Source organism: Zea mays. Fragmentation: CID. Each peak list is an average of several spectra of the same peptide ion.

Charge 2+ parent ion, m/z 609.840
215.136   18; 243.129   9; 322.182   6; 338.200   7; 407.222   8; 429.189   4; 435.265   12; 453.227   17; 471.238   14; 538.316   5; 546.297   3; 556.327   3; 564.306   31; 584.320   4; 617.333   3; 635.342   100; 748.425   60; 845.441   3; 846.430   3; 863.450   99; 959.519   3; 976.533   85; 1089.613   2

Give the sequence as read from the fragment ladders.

Precursor: m/z 609.840; charge: 2+; neutral mass: 1217.665 Da.

y series, C-terminal residue first, counted from water plus a proton (19.018):
y2 322.182: +303.164 = perhaps F + R (order unknown)
y3 435.265: +113.083 = L/I
y4 564.306: +129.041 = E
y5 635.342: +71.036 = A
y6 748.425: +113.083 = L/I
y7 863.450: +115.025 = D
y8 976.533: +113.083 = L/I
y9 1089.613: +113.080 = L/I
Gap from the last y ion to MH+: 129.06 = E

b series, N-terminal end first, starting from the mass of a proton (1.007):
b2 243.129: +242.122 = perhaps E + L/I, or K + N (order unknown)
b4 471.238: +228.109 = perhaps D + L/I, or E + V, or M + P (order unknown)
b5 584.320: +113.082 = L/I

Together the steps give ELLDLAEL[gap 303.164], with each open stretch written as its mass. Each L may be isoleucine.

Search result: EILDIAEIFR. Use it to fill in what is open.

303.164 Da is FR, whose residues add up to 303.170.
Calculated mass 1217.666 Da; observed 1217.665 Da.

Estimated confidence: 99%
Peak identities:
m/z 635.342: y5+
m/z 863.450: y7+
m/z 976.533: y8+
m/z 748.425: y6+
m/z 564.306: y4+
m/z 215.136: a2+
m/z 453.227: b4-H2O+
m/z 471.238: b4+
m/z 435.265: y3+
m/z 243.129: b2+
m/z 338.200: b3-H2O+
m/z 322.182: y2+
m/z 429.189: internal DIAE
m/z 584.320: b5+
m/z 556.327: a5+
m/z 546.297: y4-H2O+
m/z 617.333: y5-H2O+
m/z 845.441: y7-H2O+
m/z 846.430: y7-NH3+
m/z 1089.613: y9+